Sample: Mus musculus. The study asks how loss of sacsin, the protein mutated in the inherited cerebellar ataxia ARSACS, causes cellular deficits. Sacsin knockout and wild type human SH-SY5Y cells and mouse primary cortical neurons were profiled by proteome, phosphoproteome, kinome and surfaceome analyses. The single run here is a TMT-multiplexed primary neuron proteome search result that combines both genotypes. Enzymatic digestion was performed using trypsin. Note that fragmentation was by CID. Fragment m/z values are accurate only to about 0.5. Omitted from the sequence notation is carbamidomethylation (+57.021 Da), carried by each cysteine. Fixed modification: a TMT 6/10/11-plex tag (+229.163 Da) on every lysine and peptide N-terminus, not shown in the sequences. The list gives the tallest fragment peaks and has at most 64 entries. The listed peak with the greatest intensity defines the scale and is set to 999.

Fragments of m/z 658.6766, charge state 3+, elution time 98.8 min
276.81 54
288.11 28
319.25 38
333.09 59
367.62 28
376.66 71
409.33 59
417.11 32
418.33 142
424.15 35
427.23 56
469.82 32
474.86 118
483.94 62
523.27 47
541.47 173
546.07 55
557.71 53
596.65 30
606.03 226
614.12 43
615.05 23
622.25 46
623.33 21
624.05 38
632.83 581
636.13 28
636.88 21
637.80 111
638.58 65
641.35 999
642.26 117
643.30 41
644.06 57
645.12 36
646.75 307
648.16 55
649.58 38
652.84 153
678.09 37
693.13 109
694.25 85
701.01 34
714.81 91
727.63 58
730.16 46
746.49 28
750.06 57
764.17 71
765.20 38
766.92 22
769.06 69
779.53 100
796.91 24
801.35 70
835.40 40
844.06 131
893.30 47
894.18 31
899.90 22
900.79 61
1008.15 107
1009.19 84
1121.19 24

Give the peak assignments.
288.11 → y2
417.11 → y3
424.15 → b2
474.86 → b7-H2O²⁺
541.47 → b8²⁺
546.07 → y4
606.03 → b9²⁺
632.83 → b10-NH3²⁺ or b10-H2O²⁺
641.35 → b10²⁺
646.75 → y11-NH3²⁺ or y11-H2O²⁺
648.16 → b4-NH3
652.84 → precursor-H2O³⁺
693.13 → y5
714.81 → b11²⁺
764.17 → y6
765.20 → y6 13C
779.53 → b12²⁺
844.06 → b13²⁺ or y14²⁺
893.30 → y7
894.18 → y7 13C
1008.15 → y8
1009.19 → y8 13C

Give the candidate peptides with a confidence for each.
GHQLSTLDEAFEELR [0.99]